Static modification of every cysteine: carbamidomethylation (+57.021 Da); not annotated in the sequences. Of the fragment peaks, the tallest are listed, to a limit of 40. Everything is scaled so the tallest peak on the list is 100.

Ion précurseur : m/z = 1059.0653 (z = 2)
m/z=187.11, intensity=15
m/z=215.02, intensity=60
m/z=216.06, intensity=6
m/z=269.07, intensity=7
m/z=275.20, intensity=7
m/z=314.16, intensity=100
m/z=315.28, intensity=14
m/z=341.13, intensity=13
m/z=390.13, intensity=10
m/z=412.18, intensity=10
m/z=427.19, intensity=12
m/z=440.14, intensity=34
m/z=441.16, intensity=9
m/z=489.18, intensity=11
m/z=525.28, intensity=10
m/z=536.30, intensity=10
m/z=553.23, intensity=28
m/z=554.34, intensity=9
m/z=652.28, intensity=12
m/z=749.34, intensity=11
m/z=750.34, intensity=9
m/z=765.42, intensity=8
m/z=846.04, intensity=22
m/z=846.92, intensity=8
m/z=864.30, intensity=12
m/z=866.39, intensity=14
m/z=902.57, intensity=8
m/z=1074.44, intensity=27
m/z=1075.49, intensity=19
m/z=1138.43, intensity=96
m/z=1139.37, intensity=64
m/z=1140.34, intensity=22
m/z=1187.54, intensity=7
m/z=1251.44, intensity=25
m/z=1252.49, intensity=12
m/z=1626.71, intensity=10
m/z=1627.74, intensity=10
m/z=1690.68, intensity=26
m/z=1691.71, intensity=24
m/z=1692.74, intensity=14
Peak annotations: y2 (275.20), y3 (390.13), y4 (489.18), y5 (652.28), y6 (765.42), y9 (1138.43), y10 (1251.44), y14 (1690.68), y14^2 (846.04), y15^2 (902.57), b2 (215.02), b3 (314.16), b4 (427.19), b8 (866.39), b7-18 (749.34), a2 (187.11), y9 iso1 (1139.37), y10 iso1 (1252.49), y14 iso1 (1691.71)
Proposed peptides:
1. TLVLPENVIPM[Oxidation]ELYVDQK (99%)
Calculated monoisotopic mass: 2116.1126 Da | Precursor error: +1.6 ppm | Share of listed intensity explained: 65% | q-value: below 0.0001 | From protein: Beta propeller domain protein (HMPREF0389_01149, D6GSR2) | Location: 206-223 | Organism: Filifactor alocis | Observed mass: 2116.116 Da | Residues the ladder does not order: T1-L2, P5-V8, P10-E12, Q17-K18

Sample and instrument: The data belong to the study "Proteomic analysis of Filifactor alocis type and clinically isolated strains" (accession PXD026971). Organism(s): Filifactor alocis. Sample details: material: cells; medium: fastidious anaerobe agar; time: 3 days; extract: tryptic digest (PreOmics iST). The protease used was trypsin. MS2 spectra: HCD, acquired on Orbitrap Fusion. Expect fragment mass errors of up to 0.5 m/z.